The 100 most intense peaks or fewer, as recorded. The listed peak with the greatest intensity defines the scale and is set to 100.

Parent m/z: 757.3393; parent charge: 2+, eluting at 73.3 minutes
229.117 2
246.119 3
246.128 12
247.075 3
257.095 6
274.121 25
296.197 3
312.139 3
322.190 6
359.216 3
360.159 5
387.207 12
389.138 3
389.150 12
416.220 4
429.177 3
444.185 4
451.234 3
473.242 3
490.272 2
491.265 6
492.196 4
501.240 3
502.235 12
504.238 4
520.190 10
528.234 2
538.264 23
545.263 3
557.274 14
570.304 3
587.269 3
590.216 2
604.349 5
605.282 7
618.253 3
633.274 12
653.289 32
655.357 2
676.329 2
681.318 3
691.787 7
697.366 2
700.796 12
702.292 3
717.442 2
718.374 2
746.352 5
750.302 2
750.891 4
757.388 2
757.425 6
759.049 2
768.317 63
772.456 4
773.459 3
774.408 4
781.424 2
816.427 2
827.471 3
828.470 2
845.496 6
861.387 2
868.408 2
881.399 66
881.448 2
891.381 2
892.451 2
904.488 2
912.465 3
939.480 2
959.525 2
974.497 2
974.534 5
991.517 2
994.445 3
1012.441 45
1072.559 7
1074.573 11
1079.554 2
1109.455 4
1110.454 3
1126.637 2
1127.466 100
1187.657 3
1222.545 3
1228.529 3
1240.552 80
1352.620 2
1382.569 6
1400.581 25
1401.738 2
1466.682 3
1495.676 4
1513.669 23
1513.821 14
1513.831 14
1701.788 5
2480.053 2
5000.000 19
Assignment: LC[+57.0215]IDMLDESDFR, 0.99
Formula: C63H100N16O23S2
Calculated monoisotopic mass: 1512.6589 Da
Precursor mass error: +3.4 ppm
Bond coverage: 8 of 11
Neutral mass: 1512.664 Da
Peak annotations: 229.117 (int ID) | 246.128 (a2) | 247.075 (int DM) | 274.121 (b2) | 322.190 (y2) | 359.216 (a3) | 360.159 (int IDM) | 387.207 (b3) | 389.150 (int C[+57.0215]ID) | 473.242 (int IDML) | 502.235 (b4) | 520.190 (int C[+57.0215]IDM) | 605.282 (a5) | 633.274 (b5) | 653.289 (y5) | 691.787 (y11-18^2+) | 700.796 (y11^2+) | 746.352 (b6) | 750.302 (y6-18) | 768.317 (y6) | 861.387 (b7) | 881.399 (y7) | 1012.441 (y8) | 1109.455 (y9-18) | 1110.454 (y9-18 iso1) | 1127.466 (y9) | 1222.545 (y10-18) | 1240.552 (y10) | 1382.569 (y11-18) | 1400.581 (y11) | 1513.669 (parent)

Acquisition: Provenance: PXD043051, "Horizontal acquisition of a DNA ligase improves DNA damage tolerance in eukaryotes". Organism: Adineta vaga. Sample conditions: material: whole animal soluble protein extract. Digestion enzyme: trypsin. MS instrument: timsTOF Pro.